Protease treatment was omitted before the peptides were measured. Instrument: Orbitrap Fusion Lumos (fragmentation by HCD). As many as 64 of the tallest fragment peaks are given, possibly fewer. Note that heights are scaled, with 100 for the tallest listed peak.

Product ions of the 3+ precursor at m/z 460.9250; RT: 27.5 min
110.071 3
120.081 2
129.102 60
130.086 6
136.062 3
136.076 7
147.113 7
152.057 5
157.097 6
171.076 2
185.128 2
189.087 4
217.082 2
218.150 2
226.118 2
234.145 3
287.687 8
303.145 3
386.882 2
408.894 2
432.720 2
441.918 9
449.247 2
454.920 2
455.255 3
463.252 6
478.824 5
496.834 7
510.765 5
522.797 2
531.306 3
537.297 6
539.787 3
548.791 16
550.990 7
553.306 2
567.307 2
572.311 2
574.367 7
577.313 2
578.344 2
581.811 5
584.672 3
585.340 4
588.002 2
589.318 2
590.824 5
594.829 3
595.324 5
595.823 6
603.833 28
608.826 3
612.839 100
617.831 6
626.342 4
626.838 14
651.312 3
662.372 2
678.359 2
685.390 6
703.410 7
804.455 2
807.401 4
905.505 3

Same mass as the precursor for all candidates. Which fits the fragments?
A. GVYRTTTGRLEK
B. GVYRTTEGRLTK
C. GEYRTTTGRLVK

Candidate B, GVYRTTEGRLTK. b and y ions matched to peaks: 12 for A, 16 for B and 3 for C.

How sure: very high
Matched peaks: 147.113 is y1 | 574.367 is y5 | 287.687 is y5²⁺ | 703.410 is y6 | 804.455 is y7 | 905.505 is y8 | 531.306 is y9²⁺ | 612.839 is y10²⁺ | 408.894 is y10³⁺ | 662.372 is y11²⁺ | 441.918 is y11³⁺ | 157.097 is b2 | 577.313 is b5 | 678.359 is b6 | 807.401 is b7 | 510.765 is b9²⁺ | 567.307 is b10²⁺ | 617.831 is b11²⁺ | 130.086 is y1-NH3 | 522.797 is y9-NH3²⁺ | 603.833 is y10-H2O²⁺ | 608.826 is b11-H2O²⁺ | 129.102 is a2 | 454.920 is precursor-H2O³⁺ | 136.076 is imm Y | 455.255 is precursor-H2O³⁺+i